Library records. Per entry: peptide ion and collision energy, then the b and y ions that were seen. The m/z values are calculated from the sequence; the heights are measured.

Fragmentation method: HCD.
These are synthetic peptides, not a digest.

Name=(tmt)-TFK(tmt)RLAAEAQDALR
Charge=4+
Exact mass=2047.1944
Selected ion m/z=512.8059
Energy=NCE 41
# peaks
> 175.12 790 <y1>;
> 288.20 89 <y2>;
> 331.22 239 <b1>;
> 359.24 745 <y3>;
> 368.91 15 <b5 3+>;
> 392.59 30 <b6 3+>;
> 416.27 45 <b7 3+>;
> 418.28 149 <b3 2+>;
> 459.29 224 <b8 3+>;
> 474.27 268 <y4>;
> 478.29 45 <b2>;
> 482.97 134 <b9 3+>;
> 496.33 30 <b4 2+>;
> 525.65 194 <b10 3+>;
> 552.87 15 <b5 2+>;
> 563.99 999 <b11 3+>;
> 573.34 30 <y13 3+>;
> 587.67 134 <b12 3+>;
> 602.33 149 <y5>;
> 623.91 30 <b7 2+>;
> 625.37 104 <b13 3+>;
> 673.36 239 <y6>;
> 688.43 119 <b8 2+>;
> 723.95 60 <b9 2+>;
> 787.97 30 <b10 2+>;
> 802.41 75 <y7>;
> 845.49 179 <b11 2+>;
> 859.50 30 <y13 2+>;
> 873.44 75 <y8>;
> 881.01 30 <b12 2+>;
> 944.48 60 <y9>;
> 1057.56 30 <y10>

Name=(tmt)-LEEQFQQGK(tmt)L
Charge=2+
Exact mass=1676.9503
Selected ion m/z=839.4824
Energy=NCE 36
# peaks
> 343.25 619 <b1>;
> 472.30 779 <b2>;
> 489.36 270 <y2>;
> 546.38 909 <y3>;
> 601.34 829 <b3>;
> 674.44 659 <y4>;
> 729.40 999 <b4>;
> 773.94 679 <b9 2+>;
> 802.50 500 <y5>;
> 876.47 609 <b5>;
> 949.57 569 <y6>;
> 1004.53 659 <b6>;
> 1077.63 400 <y7>;
> 1132.58 460 <b7>;
> 1189.61 250 <b8>;
> 1206.67 539 <y8>;
> 1335.71 500 <y9>

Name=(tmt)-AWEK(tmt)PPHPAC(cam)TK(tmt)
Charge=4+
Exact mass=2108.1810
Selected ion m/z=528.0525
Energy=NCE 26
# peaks
> 301.21 10 <b1>;
> 319.18 40 <y3 2+>;
> 376.28 50 <y1>;
> 403.23 719 <y5 2+>;
> 435.59 90 <b7 3+>;
> 467.94 10 <b8 3+>;
> 477.32 100 <y2>;
> 487.30 180 <b4 2+>;
> 491.62 160 <b9 3+>;
> 498.63 20 <y9 3+>;
> 535.82 50 <b5 2+>;
> 544.96 30 <b10 3+>;
> 568.81 20 <y8 2+>;
> 616.33 30 <b3>;
> 637.35 320 <y3>;
> 652.88 999 <b7 2+>;
> 708.39 110 <y4>;
> 805.44 80 <y5>

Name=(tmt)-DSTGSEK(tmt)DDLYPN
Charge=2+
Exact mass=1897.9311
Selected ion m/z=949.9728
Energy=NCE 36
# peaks
> 230.11 160 <y2>;
> 345.20 120 <b1>;
> 393.18 30 <y3>;
> 432.23 30 <b2>;
> 533.28 30 <b3>;
> 582.32 30 <b7 2+>;
> 590.30 20 <b4>;
> 639.83 200 <b8 2+>;
> 677.33 20 <b5>;
> 697.35 999 <b9 2+>;
> 753.89 290 <b10 2+>;
> 806.37 30 <b6>;
> 835.42 230 <b11 2+>;
> 883.95 10 <b12 2+>;
> 1393.68 20 <b9>

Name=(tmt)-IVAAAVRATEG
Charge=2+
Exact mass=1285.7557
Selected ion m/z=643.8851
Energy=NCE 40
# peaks
> 343.25 999 <b1>;
> 377.17 20 <y4>;
> 442.32 470 <b2>;
> 455.81 220 <b7 2+>;
> 513.36 390 <b3>;
> 533.27 70 <y5>;
> 541.85 190 <b9 2+>;
> 584.40 629 <b4>;
> 632.34 40 <y6>;
> 655.43 919 <b5>;
> 703.37 70 <y7>;
> 754.50 200 <b6>;
> 774.41 100 <y8>;
> 845.45 240 <y9>;
> 944.52 380 <y10>

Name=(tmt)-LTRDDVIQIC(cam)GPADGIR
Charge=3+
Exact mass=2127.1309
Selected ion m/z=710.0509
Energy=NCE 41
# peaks
> 175.12 370 <y1>;
> 343.25 120 <b1>;
> 345.22 879 <y3>;
> 358.22 130 <b4 2+>;
> 415.73 999 <b5 2+>;
> 460.25 40 <y4>;
> 465.27 130 <b6 2+>;
> 521.81 170 <b7 2+>;
> 585.84 559 <b8 2+>;
> 628.34 130 <y6>;
> 642.38 50 <b9 2+>;
> 685.36 220 <y7>;
> 722.40 40 <b10 2+>;
> 750.91 40 <b11 2+>;
> 830.46 180 <b5>;
> 845.39 260 <y8>;
> 892.46 60 <b14 2+>;
> 929.53 50 <b6>;
> 958.48 140 <y9>;
> 1042.61 110 <b7>;
> 1086.54 70 <y10>;
> 1170.67 100 <b8>;
> 1298.69 120 <y12>

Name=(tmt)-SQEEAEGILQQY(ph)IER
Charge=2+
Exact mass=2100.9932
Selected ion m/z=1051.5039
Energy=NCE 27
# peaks
> 175.12 919 <y1>;
> 304.16 240 <y2>;
> 317.20 400 <b1>;
> 417.25 170 <y3>;
> 445.26 370 <b2>;
> 574.30 599 <b3>;
> 660.28 250 <y4>;
> 703.35 649 <b4>;
> 774.38 420 <b5>;
> 788.33 260 <y5>;
> 903.43 999 <b6>;
> 916.39 120 <y6>;
> 960.45 270 <b7>;
> 1029.48 919 <y7>;
> 1073.53 909 <b8>;
> 1142.56 120 <y8>;
> 1186.62 490 <b9>;
> 1199.58 769 <y9>;
> 1314.67 190 <b10>;
> 1328.62 150 <y10>;
> 1399.66 340 <y11>;
> 1442.73 110 <b11>;
> 1528.70 200 <y12>;
> 1927.89 140 <b14>

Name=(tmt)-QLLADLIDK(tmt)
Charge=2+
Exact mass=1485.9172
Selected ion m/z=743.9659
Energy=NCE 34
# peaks
> 358.23 579 <b1>;
> 359.24 40 <y4 2+>;
> 376.28 999 <y1>;
> 471.31 470 <b2>;
> 491.30 250 <y2>;
> 584.40 420 <b3>;
> 604.39 170 <y3>;
> 655.43 200 <b4>;
> 717.47 500 <y4>;
> 770.46 599 <b5>;
> 832.50 190 <y5>;
> 883.55 160 <b6>;
> 903.53 270 <y6>;
> 996.63 100 <b7>;
> 1016.62 180 <y7>;
> 1111.66 240 <b8>;
> 1129.70 170 <y8>

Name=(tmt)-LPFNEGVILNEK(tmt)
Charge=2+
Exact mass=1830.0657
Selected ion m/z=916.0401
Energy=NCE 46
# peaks
> 343.25 999 <b1>;
> 376.28 410 <y1>;
> 440.31 60 <b2>;
> 505.32 220 <y2>;
> 587.38 70 <b3>;
> 619.36 280 <y3>;
> 701.42 90 <b4>;
> 732.45 230 <y4>;
> 830.46 80 <b5>;
> 845.53 120 <y5>;
> 887.48 170 <b6>;
> 944.60 20 <y6>;
> 986.55 70 <b7>;
> 1001.62 40 <y7>;
> 1099.63 20 <b8>;
> 1130.66 10 <y8>

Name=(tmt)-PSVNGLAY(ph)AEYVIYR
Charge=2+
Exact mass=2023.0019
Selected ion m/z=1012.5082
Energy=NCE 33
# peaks
> 175.12 999 <y1>;
> 338.18 430 <y2>;
> 414.26 390 <b2>;
> 451.27 470 <y3>;
> 513.32 549 <b3>;
> 550.33 210 <y4>;
> 627.37 609 <b4>;
> 684.39 130 <b5>;
> 713.40 420 <y5>;
> 797.47 340 <b6>;
> 868.51 270 <b7>;
> 913.48 180 <y7>;
> 1156.51 180 <y8>;
> 1227.54 270 <y9>;
> 1311.62 340 <b10>;
> 1397.65 370 <y11>;
> 1474.68 150 <b11>;
> 1511.69 370 <y12>;
> 1573.75 140 <b12>;
> 1686.83 160 <b13>;
> 1849.90 310 <b14>